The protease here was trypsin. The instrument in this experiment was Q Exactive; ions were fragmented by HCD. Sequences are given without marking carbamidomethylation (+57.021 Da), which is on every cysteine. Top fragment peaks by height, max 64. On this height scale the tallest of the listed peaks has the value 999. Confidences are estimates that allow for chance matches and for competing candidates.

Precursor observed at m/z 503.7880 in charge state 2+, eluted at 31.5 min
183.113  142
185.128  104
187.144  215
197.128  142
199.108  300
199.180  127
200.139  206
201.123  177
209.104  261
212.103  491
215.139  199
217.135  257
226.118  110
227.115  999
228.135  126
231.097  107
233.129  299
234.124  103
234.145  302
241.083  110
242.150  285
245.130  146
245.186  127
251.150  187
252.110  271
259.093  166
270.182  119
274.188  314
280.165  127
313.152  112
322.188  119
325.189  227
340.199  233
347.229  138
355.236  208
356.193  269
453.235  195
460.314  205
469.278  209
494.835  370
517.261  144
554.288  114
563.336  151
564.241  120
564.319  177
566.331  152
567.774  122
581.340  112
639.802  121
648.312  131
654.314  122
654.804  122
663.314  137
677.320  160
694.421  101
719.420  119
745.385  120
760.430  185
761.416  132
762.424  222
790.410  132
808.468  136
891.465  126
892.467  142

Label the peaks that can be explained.
y2 = 227.115, y3 = 340.199, y5 = 581.340, y6 = 694.421, y7 = 808.468, b2 = 199.108, b3 = 313.152, b5 = 554.288, y2-H2O = 209.104, y3-H2O = 322.188, y5-NH3 = 564.319

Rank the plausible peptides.
TPNIQIIHA 99%

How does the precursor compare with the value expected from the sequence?
Theoretical m/z 503.7876; mass error +0.7 ppm.